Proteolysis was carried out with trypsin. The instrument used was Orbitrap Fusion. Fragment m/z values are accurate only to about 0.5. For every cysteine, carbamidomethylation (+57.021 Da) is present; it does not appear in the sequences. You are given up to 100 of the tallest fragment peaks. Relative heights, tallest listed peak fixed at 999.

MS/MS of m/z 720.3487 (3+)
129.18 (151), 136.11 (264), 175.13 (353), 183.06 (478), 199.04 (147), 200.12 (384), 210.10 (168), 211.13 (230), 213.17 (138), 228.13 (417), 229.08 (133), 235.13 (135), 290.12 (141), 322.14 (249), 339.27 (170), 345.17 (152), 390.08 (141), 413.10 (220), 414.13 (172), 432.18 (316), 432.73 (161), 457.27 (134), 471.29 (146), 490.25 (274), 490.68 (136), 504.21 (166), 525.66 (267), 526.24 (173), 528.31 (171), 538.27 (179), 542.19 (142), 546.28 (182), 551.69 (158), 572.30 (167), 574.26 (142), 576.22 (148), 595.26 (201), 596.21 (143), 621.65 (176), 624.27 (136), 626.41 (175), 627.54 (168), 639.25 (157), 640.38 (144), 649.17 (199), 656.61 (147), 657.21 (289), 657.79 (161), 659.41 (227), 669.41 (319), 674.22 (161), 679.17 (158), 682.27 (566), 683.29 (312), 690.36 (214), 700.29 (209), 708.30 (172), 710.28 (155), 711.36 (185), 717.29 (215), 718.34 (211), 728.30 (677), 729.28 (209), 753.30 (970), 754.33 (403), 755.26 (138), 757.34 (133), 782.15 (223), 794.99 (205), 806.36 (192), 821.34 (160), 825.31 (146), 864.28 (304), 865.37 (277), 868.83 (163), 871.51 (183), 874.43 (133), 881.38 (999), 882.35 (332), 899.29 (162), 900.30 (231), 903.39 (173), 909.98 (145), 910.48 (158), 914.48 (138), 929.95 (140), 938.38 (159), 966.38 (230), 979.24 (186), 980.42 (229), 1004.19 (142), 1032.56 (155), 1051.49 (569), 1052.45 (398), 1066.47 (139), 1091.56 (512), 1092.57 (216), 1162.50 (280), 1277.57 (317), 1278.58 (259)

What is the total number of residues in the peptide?
19 amino acid residues.

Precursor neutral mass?
The expression (m/z − 1.00728) × 3 evaluates to 2158.024 Da.

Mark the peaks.
y1 = 175.13, a2 = 200.12, b2-H2O = 210.10, b2 = 228.13, y2 = 322.14, y4 = 538.27, y10++ = 546.28, y5 = 595.26, y12++ = 639.25, y6 = 682.27, y6 isotope = 683.29, b6-H2O = 717.29, y7 = 753.30, y7 isotope = 754.33, y8 = 881.38, y16++ = 909.98, y17++ = 966.38, b8-NH3 = 980.42, y10 = 1091.56, y10 isotope = 1092.57, y11 = 1162.50, y12 = 1277.57

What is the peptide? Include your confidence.
QVIPCHFDAPIQASGSEFR (confidence 99%)

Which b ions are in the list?
b2.